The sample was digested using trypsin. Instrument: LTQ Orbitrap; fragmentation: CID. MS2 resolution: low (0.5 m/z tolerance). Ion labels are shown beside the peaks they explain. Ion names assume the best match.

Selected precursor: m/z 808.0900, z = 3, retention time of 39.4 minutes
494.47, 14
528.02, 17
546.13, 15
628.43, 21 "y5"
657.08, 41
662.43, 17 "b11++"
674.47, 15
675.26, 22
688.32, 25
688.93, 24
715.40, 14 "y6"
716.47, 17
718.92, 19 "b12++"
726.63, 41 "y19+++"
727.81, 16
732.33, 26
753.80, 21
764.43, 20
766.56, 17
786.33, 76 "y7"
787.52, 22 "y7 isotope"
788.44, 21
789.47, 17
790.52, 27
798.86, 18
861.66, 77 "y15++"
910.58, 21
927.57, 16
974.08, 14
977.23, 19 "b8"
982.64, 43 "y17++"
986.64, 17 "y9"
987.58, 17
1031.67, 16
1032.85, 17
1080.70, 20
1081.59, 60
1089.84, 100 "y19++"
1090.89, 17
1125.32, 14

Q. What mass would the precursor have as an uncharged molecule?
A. Taking the proton mass 1.00728 off the m/z and then multiplying by 3 gives 2421.248 Da.

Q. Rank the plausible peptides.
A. MIDVNKFESMQISLASPDKIR (near certain)